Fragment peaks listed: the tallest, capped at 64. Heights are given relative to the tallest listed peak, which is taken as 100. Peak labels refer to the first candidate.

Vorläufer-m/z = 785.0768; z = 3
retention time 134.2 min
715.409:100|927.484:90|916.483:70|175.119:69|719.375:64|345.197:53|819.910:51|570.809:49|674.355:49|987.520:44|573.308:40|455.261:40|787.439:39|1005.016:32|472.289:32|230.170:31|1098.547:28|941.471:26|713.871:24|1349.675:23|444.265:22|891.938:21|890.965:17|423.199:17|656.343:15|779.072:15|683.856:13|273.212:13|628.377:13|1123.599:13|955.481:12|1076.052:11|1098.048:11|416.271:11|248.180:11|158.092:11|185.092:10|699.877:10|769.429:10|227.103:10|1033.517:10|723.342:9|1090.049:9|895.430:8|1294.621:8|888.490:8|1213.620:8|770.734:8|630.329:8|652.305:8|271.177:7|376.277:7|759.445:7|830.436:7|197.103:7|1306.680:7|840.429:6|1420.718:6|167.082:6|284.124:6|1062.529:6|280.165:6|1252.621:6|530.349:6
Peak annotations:
175.119 → y1 +R
472.289 → y4 +PSL
628.377 → y6 +GV
715.409 → y7 +S
830.436 → y8 +D
927.484 → y9 +P
570.809 → y11^2 +GR
683.856 → y13^2 +PE
719.375 → y14^2 +A
890.965 → y17^2 +TLE
955.481 → y18^2 +E
1005.016 → y19^2 +V
345.197 → b1 +(+229.16)-D
444.265 → b2 +V
573.308 → b3 +E
674.355 → b4 +T
787.439 → b5 +L
916.483 → b6 +E
987.520 → b7 +A
1213.620 → b9 +PE
713.871 → b11^2 +GR
819.910 → b13^2 +PD
891.938 → b15^2 +SG
941.471 → b16^2 +V
1033.517 → b18^2 +PS
1090.049 → b19^2 +L
158.092 → y1-NH3
271.177 → y2-NH3
455.261 → y4-NH3
1349.675 → y13-NH3
1420.718 → y14-NH3
656.343 → b4-H2O
769.429 → b5-H2O
1252.621 → b10-H2O
416.271 → a2
759.445 → a5
888.490 → a6
779.072 → precursor-H2O^3
167.082 → internal PS-H2O
185.092 → internal PS
227.103 → internal PE
284.124 → internal PEG
652.305 → internal PEGRPD
230.170 → cleaved tag
Suggested sequence: (+229.16)-DVETLEAPEGRPDSGVPSLR - 0.99
Chemical formula: C97[13C]4H166N27[15N]O36
Mass error: -1.6 ppm
Matched intensity: 86%
Taxon: Homo sapiens
Measured neutral mass: 2352.209 Da
Order not shown by the fragments: P8-E9, G10-R11, P17-S18

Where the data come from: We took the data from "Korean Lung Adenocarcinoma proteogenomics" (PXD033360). Sample organism: Homo sapiens. Experimental condition: material: lung tissue; clinical group: never-smoker lung adenocarcinoma without EGFR or ALK alteration; extract: tryptic peptides, high-pH reversed-phase fraction, global proteome; fraction: 10. Digestion of the proteins employed trypsin. These are HCD spectra acquired on Q Exactive.